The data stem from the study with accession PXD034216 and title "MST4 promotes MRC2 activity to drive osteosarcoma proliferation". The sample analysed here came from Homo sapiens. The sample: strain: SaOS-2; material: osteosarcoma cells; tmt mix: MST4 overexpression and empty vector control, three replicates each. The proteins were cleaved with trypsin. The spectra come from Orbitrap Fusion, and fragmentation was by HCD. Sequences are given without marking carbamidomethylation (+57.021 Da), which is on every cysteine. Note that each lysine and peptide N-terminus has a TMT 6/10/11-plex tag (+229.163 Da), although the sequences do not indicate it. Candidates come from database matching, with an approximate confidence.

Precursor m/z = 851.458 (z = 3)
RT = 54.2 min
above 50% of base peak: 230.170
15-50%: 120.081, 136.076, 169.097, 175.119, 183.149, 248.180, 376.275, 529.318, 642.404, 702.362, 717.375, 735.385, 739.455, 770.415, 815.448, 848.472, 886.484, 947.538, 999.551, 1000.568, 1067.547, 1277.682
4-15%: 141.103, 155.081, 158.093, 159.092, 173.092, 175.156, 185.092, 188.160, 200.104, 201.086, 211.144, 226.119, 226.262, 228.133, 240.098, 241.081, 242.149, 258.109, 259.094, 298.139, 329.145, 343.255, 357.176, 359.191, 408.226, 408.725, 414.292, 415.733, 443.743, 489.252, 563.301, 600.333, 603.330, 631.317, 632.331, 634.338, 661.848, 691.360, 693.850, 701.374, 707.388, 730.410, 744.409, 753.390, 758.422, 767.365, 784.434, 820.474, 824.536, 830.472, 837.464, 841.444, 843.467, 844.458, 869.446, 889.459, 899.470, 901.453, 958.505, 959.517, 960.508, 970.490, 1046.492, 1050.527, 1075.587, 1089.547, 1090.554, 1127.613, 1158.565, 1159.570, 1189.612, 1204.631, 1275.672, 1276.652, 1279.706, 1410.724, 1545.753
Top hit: GFEATLVQEAPIPAEPGALQER
Match confidence: 99%
Formula: C111[13C]4H183N28[15N]O36; Intensity explained: 41%; Cleavages seen: 12 of 21; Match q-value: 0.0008; From protein: Envoplakin (EVPL, Q92817); Protein positions: 650-671; Protein's organism: Homo sapiens; Neutral mass: 2551.352 Da; Order not fixed by the main ion series: G1-E3, P11-I12, A14-E15, P16-E21
Fragment assignments: 120.081 [imm(F)], 158.093 [y1-NH3], 175.119 [y1], 226.119 [int(PGA)], 230.170 [cleaved tag], 242.149 [int(GAL)], 298.139 [int(EAP)], 329.145 [int(QEA)], 357.176 [int(VQE)], 563.301 [b3], 634.338 [b4], 707.388 [a5], 717.375 [b5-H2O], 735.385 [b5], 753.390 [y7-NH3], 770.415 [y7], 820.474 [a6], 848.472 [b6], 947.538 [b7], 970.490 [y9], 1050.527 [y10-NH3], 1067.547 [y10], 1075.587 [b8], 1204.631 [b9], 1275.672 [b10], 1277.682 [y12]